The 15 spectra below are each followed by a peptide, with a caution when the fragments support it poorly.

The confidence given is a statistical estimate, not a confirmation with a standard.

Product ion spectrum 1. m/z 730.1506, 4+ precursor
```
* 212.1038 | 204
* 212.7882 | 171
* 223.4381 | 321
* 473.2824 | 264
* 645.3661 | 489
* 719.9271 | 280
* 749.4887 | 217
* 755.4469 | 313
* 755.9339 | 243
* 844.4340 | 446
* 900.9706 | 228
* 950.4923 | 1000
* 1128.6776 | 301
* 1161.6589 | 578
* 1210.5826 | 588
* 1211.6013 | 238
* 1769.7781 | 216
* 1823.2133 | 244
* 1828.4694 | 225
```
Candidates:
1. ILSDHIEAAMEVVAPNVKELLTAAVGAR, 90%
Modified residues: none; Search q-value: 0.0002; Neutral mass: 2916.573 Da
Assignments:
mz,ion
473.2824,y5
645.3661,y7
1128.6776,y11
719.9271,y14++
755.4469,y15++
950.4923,b9
1210.5826,b11
212.1038,internal PN

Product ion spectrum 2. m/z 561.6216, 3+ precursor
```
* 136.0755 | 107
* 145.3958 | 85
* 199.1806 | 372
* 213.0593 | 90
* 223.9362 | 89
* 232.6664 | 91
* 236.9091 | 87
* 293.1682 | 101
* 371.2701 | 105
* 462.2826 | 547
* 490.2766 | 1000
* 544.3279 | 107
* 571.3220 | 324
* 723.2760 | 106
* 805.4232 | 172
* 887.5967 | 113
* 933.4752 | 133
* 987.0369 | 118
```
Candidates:
1. ILEQEHQAYPEAVR, 60%
Neutral mass: 1681.843 Da
Assignments:
mz,ion
571.3220,y5
805.4232,y7
933.4752,y8
199.1806,a2
136.0755,immonium Y

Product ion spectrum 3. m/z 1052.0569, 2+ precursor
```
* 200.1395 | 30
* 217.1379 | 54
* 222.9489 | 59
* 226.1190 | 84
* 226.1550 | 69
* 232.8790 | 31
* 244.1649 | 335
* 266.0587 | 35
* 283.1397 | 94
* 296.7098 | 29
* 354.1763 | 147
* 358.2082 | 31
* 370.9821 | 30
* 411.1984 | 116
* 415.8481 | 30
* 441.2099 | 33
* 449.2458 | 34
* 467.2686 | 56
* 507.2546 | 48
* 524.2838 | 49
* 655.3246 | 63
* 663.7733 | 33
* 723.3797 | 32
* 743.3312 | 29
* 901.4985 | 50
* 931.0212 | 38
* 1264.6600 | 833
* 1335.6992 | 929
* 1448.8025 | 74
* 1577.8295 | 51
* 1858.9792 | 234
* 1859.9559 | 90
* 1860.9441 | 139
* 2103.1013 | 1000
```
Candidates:
1. MIGPQQIAPVIDRYYNPK, 90%
Modified residues: none; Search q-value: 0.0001; Neutral mass: 2102.099 Da
Assignments:
mz,ion
244.1649,y2
358.2082,y3
1264.6600,y10
1335.6992,y11
1448.8025,y12
901.4985,y15++
1858.9792,y16
655.3246,b6
1859.9559,b16
226.1550,y2-H2O
217.1379,a2
2103.1013,precursor
226.1190,internal PQ
283.1397,internal GPQ
354.1763,internal PQQ
411.1984,internal GPQQ
1860.9441,b16 M+1

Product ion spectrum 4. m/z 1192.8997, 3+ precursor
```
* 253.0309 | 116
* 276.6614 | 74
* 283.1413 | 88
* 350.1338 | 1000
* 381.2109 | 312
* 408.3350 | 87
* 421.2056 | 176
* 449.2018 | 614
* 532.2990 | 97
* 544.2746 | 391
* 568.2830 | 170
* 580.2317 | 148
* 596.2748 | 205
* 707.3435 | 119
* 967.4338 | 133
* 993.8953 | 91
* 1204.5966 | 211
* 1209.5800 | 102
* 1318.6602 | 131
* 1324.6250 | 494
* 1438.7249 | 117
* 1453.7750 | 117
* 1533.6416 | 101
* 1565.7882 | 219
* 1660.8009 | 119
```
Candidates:
1. SFDVFMSKPMPEWGGDLSKIDFQNIYYYAK, 90%
Modified residues: none; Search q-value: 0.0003; Neutral mass: 3575.677 Da
Assignments:
mz,ion
381.2109,y3
544.2746,y4
707.3435,y5
1209.5800,y9
1324.6250,y10
1565.7882,y12
350.1338,b3
449.2018,b4
596.2748,b5
421.2056,a4

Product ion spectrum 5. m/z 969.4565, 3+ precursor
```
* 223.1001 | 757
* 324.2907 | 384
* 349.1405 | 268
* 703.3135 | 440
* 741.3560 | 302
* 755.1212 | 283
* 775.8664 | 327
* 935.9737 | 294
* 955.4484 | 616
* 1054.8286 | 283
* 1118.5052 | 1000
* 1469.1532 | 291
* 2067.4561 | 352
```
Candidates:
1. LDKYDMGFFGTLESALYDVIDNHDK, 60%
Neutral mass: 2905.348 Da
Assignments:
mz,ion
741.3560,y6
955.4484,y8
1118.5052,y9

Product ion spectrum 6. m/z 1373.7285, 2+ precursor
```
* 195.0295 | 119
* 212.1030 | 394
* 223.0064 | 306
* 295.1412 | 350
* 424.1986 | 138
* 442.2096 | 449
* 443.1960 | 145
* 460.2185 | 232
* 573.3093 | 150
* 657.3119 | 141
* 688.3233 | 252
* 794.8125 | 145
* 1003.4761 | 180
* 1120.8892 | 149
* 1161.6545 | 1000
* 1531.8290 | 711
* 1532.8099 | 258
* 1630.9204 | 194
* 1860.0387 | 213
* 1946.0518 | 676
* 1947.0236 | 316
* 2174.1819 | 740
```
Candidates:
1. NPTFIDLSDLVEQISNTGLAETLKK, 90%
Modified residues: none; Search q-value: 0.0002; Neutral mass: 2745.442 Da
Assignments:
mz,ion
1161.6545,y11
1531.8290,y14
1630.9204,y15
1946.0518,y18
2174.1819,y20
212.1030,b2
460.2185,b4
573.3093,b5
688.3233,b6
1003.4761,b9
295.1412,b3-H2O
442.2096,b4-H2O
443.1960,b4-NH3

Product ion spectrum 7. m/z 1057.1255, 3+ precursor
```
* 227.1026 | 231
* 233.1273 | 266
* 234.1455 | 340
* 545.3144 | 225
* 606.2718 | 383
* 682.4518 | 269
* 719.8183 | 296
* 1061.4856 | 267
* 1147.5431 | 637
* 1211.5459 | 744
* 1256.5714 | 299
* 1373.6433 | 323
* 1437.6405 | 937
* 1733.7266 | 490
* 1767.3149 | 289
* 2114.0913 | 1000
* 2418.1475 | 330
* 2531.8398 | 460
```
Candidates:
1. GVAGGYGC(cam)FESRTDAGFPEPYM(ox)QNNDVSK, 60%
Neutral mass: 3168.355 Da
Assignments:
mz,ion
234.1455,y2
1211.5459,y10
606.2718,y10++
1437.6405,y12
1147.5431,y10-CH4SO

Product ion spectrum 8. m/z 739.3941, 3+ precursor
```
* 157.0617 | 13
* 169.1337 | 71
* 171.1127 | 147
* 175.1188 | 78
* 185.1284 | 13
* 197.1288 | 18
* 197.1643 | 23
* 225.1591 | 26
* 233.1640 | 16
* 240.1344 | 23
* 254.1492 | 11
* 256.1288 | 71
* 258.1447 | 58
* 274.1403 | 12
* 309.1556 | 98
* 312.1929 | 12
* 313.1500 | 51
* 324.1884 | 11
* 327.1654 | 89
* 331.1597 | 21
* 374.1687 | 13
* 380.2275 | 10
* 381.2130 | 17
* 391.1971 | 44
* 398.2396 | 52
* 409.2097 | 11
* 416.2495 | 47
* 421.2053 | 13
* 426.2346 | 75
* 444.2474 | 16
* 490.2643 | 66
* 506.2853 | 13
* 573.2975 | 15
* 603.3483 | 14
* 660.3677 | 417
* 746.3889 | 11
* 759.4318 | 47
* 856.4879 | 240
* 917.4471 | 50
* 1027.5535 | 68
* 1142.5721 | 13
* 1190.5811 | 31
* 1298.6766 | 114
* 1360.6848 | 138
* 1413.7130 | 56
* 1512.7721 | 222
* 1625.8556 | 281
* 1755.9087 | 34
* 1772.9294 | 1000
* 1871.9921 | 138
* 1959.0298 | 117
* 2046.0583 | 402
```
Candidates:
1. GISSVFIVDRDGNPVGIVSER, 99%
Modified residues: none; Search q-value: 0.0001; Neutral mass: 2215.160 Da
Assignments:
mz,ion
175.1188,y1
391.1971,y3
490.2643,y4
603.3483,y5
660.3677,y6
759.4318,y7
380.2275,y7++
856.4879,y8
1027.5535,y10
1142.5721,y11
1298.6766,y12
1413.7130,y13
1512.7721,y14
1625.8556,y15
1772.9294,y16
1871.9921,y17
1959.0298,y18
2046.0583,y19
171.1127,b2
258.1447,b3
444.2474,b5
1360.6848,b13
374.1687,y3-NH3
1755.9087,y16-NH3
240.1344,b3-H2O
327.1654,b4-H2O
426.2346,b5-H2O
573.2975,b6-H2O
416.2495,a5
169.1337,internal PV-CO
197.1288,internal PV
254.1492,internal PVG
256.1288,internal SSV-H2O
274.1403,internal SSV
421.2053,internal SSVF

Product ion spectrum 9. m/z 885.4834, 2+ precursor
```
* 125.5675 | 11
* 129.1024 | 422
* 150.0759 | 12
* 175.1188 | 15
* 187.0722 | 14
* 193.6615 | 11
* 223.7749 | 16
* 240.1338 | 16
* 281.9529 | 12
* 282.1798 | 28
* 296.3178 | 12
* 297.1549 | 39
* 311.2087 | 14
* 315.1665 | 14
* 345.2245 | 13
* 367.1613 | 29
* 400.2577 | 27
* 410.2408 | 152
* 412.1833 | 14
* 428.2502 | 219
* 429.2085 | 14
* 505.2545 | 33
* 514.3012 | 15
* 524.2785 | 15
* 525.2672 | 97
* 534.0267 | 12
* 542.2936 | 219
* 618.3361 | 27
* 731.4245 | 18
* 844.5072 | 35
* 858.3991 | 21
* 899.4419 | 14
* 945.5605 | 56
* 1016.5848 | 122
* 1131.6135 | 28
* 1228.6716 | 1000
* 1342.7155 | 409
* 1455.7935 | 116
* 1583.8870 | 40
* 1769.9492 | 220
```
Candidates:
1. GEKLNPDATLLLC(cam)VAR, 99%
Modified residues: carbamidomethylation on C13; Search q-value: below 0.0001; Neutral mass: 1768.952 Da
Assignments:
mz,ion
175.1188,y1
345.2245,y3
505.2545,y4
618.3361,y5
731.4245,y6
844.5072,y7
945.5605,y8
1016.5848,y9
1131.6135,y10
1228.6716,y11
1342.7155,y12
1455.7935,y13
1583.8870,y14
187.0722,b2
315.1665,b3
428.2502,b4
542.2936,b5
297.1549,b3-H2O
410.2408,b4-H2O
524.2785,b5-H2O
525.2672,b5-NH3
400.2577,a4
514.3012,a5
1769.9492,precursor

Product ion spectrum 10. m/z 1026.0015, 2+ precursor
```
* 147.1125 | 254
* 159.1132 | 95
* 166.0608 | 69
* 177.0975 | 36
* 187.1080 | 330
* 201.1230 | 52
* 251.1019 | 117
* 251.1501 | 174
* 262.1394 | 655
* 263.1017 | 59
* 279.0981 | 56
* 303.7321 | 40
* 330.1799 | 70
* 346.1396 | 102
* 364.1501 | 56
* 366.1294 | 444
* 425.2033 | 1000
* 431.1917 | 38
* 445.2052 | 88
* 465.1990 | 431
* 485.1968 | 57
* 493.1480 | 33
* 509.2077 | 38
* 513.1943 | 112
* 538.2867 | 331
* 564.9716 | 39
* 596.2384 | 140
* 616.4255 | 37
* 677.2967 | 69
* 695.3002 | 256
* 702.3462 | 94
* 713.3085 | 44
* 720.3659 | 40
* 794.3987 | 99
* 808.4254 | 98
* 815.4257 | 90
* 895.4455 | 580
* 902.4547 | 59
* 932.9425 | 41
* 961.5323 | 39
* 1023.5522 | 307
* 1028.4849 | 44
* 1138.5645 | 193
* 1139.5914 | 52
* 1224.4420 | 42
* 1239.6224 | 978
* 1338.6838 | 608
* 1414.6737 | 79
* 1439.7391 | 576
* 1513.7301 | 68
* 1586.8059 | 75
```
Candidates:
1. VSYDFTVTDKSGNVIYDK, 99%
Modified residues: none; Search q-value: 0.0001; Neutral mass: 2049.988 Da
Assignments:
mz,ion
147.1125,y1
262.1394,y2
425.2033,y3
538.2867,y4
808.4254,y7
895.4455,y8
1023.5522,y9
1138.5645,y10
1239.6224,y11
1338.6838,y12
1439.7391,y13
720.3659,y13++
1586.8059,y14
932.9425,y16++
187.1080,b2
465.1990,b4
713.3085,b6
1414.6737,b13
1513.7301,b14
695.3002,b6-H2O
159.1132,a2
201.1230,internal TV
251.1019,internal SY
263.1017,internal DF
279.0981,internal YD
346.1396,internal DFT-H2O
364.1501,internal DFT
366.1294,internal SYD
513.1943,internal SYDF

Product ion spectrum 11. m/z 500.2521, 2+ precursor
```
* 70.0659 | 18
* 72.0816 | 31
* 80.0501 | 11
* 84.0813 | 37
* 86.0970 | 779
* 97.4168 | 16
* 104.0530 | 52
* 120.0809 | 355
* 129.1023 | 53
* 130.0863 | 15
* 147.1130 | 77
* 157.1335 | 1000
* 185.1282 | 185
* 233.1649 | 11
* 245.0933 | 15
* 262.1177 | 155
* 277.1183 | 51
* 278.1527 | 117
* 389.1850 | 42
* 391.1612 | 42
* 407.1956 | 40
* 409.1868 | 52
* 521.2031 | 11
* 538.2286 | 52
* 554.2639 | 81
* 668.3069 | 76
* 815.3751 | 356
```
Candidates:
1. AIFNFEMK, 99%
Modified residues: none; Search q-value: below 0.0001; Neutral mass: 998.490 Da
Assignments:
mz,ion
147.1130,y1
278.1527,y2
407.1956,y3
554.2639,y4
668.3069,y5
815.3751,y6
185.1282,b2
129.1023,y1-H2O
130.0863,y1-NH3
389.1850,y3-H2O
157.1335,a2
262.1177,internal FN
277.1183,internal FE
391.1612,internal NFE
409.1868,internal FNF
538.2286,internal FNFE
84.0813,immonium K-NH3
86.0970,immonium L/I
104.0530,immonium M
120.0809,immonium F

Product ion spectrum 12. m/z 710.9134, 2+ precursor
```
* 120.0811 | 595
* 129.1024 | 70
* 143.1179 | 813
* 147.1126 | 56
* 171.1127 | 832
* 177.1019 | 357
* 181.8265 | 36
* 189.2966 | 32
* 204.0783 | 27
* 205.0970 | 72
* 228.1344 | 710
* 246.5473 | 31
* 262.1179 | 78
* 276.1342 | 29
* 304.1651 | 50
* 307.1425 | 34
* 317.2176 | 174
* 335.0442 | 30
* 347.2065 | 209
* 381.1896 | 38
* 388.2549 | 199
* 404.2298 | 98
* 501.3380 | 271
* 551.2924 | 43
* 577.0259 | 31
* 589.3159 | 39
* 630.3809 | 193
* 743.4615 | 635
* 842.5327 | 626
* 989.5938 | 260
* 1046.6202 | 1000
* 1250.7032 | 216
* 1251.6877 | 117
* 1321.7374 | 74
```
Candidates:
1. VAGFGFVIELAGLK, 99%
Modified residues: none; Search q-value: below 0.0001; Neutral mass: 1419.812 Da
Assignments:
mz,ion
147.1126,y1
317.2176,y3
388.2549,y4
501.3380,y5
630.3809,y6
743.4615,y7
842.5327,y8
989.5938,y9
1046.6202,y10
1250.7032,y12
1321.7374,y13
171.1127,b2
228.1344,b3
129.1024,y1-H2O
143.1179,a2
177.1019,internal GF-CO
205.0970,internal GF
262.1179,internal GFG
276.1342,internal AGF
304.1651,internal GFV
120.0811,immonium F

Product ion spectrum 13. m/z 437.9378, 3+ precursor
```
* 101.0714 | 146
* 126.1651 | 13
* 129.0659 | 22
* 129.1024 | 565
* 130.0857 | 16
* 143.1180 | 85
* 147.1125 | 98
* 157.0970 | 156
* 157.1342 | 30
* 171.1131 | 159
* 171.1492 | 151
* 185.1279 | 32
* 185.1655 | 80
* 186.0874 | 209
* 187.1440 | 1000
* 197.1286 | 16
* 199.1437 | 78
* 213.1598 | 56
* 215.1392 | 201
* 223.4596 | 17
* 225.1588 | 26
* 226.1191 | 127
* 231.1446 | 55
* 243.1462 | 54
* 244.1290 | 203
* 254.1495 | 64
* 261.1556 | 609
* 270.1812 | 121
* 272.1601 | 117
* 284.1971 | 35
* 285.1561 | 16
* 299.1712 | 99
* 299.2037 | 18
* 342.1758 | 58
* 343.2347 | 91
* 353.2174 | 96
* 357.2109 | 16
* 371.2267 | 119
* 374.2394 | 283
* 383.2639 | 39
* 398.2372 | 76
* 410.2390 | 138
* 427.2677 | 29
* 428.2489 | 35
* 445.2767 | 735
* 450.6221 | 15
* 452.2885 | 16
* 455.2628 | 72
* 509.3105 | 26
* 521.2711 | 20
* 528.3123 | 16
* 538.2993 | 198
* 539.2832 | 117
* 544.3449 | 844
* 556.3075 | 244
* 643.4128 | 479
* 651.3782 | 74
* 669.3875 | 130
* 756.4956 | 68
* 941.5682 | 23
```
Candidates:
1. TLGVGQIVVALNK, 99%
Modified residues: none; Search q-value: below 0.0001; Neutral mass: 1310.792 Da
Assignments:
mz,ion
147.1125,y1
261.1556,y2
374.2394,y3
445.2767,y4
544.3449,y5
643.4128,y6
756.4956,y7
941.5682,y9
215.1392,b2
272.1601,b3
371.2267,b4
428.2489,b5
556.3075,b6
669.3875,b7
129.1024,y1-H2O
130.0857,y1-NH3
243.1462,y2-H2O
244.1290,y2-NH3
357.2109,y3-NH3
427.2677,y4-H2O
197.1286,b2-H2O
254.1495,b3-H2O
353.2174,b4-H2O
410.2390,b5-H2O
538.2993,b6-H2O
539.2832,b6-NH3
651.3782,b7-H2O
187.1440,a2
343.2347,a4
528.3123,a6
143.1180,internal LG-CO
157.0970,internal GV
157.1342,internal AL-CO
171.1131,internal LG
171.1492,internal VV-CO
185.1279,internal AL
185.1655,internal IV-CO
186.0874,internal GQ
199.1437,internal VV
213.1598,internal IV
270.1812,internal LGV
284.1971,internal VAL
285.1561,internal VGQ
299.1712,internal GQI
342.1758,internal GVGQ
383.2639,internal IVVA
398.2372,internal VGQI
101.0714,immonium Q

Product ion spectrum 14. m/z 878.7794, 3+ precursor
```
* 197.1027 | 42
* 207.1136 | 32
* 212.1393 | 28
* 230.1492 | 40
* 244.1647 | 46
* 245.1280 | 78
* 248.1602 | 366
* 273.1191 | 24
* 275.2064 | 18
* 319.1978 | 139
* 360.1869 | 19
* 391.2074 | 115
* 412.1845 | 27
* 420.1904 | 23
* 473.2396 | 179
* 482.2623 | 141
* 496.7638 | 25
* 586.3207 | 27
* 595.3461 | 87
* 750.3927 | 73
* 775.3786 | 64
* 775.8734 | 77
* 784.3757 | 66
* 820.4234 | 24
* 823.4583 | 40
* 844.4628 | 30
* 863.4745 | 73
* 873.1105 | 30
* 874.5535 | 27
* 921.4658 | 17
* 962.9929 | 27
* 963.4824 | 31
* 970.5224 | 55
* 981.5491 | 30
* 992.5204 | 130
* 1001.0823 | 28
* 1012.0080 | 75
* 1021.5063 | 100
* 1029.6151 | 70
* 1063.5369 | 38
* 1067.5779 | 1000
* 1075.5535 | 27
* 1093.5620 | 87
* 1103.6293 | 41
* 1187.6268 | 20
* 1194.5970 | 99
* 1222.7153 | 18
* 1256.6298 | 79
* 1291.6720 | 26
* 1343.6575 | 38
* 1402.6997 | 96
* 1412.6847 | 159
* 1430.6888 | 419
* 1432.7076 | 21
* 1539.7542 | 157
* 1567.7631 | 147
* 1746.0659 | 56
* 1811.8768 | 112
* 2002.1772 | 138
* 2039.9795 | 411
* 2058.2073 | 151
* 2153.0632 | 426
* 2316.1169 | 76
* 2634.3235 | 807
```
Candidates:
1. SFRPVYLETYSSHPFIDIYATK, 99%
Modified residues: none; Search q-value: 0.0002; Neutral mass: 2633.316 Da
Assignments:
mz,ion
248.1602,y2
319.1978,y3
482.2623,y4
595.3461,y5
823.4583,y7
970.5224,y8
1067.5779,y9
1291.6720,y11
391.2074,b3
750.3927,b6
863.4745,b7
992.5204,b8
496.7638,b8++
1093.5620,b9
1256.6298,b10
1343.6575,b11
1430.6888,b12
1567.7631,b13
784.3757,b13++
1811.8768,b15
962.9929,b16++
2039.9795,b17
2153.0632,b18
2316.1169,b19
230.1492,y2-H2O
1187.6268,y10-NH3
1075.5535,b9-H2O
1412.6847,b12-H2O
775.3786,b13-H2O++
775.8734,b13-NH3++
207.1136,a2
1402.6997,a12
1539.7542,a13
873.1105,precursor-NH3+++
2634.3235,precursor
245.1280,internal PF
473.2396,internal PFID
586.3207,internal PFIDI

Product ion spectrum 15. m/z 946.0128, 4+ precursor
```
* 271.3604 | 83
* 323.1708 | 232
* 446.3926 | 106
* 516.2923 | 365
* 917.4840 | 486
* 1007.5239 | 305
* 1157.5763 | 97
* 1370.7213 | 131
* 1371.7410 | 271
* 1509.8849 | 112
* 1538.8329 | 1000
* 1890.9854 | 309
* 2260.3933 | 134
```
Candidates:
1. RAKDDFLLANAEVTANSITIVPAPGVSLSVNTPPFR, 60%
Neutral mass: 3780.022 Da
Assignments:
mz,ion
516.2923,y4
917.4840,y8
1370.7213,y13
1538.8329,y15
1007.5239,b19-NH3++
323.1708,internal PAPG

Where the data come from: Organism of origin: Nitrososphaera viennensis EN76. Protein cleavage by trypsin. What were the spectra measured on? Q Exactive Plus. Processing: isotope clusters collapsed and converted to charge 1; other peaks left as measured.